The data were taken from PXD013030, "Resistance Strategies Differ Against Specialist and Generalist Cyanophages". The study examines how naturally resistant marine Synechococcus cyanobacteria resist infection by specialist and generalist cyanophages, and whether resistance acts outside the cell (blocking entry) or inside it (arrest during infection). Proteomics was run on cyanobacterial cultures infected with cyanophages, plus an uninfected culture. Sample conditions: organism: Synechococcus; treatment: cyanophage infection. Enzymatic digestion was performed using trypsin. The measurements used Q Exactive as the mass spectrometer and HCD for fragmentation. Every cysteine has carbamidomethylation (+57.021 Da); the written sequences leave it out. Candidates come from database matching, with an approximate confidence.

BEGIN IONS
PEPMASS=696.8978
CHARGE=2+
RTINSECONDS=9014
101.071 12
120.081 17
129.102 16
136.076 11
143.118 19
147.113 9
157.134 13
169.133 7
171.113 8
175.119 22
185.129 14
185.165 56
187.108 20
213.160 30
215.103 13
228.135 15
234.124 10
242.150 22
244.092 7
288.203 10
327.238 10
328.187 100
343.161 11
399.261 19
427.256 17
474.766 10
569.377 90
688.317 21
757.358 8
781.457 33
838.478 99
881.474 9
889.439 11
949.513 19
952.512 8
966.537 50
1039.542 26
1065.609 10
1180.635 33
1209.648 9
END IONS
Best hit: VIDVQGPDPALLR (99%)
PTMs: none; Molecular formula: C62H105N17O19; Mass error: +2.7 ppm; Intensity explained: 75%; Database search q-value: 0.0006; Neutral mass: 1391.781 Da
Annotation:
b3 328.187
y8 838.478
y5 569.377
a2 185.165
y9 966.537
y7 781.457
y11 1180.635
b2 213.160
y1 175.119
internal-DV-CO 187.108
y9-NH3 949.513
a4 399.261
b4 427.256
internal-VQ 228.135
internal-AL 185.129
internal-AL-CO 157.134
internal-DV 215.103
imm(Q) 101.071
internal-DVQ 343.161
y2 288.203
y10 1065.609
y9-H2O++ 474.766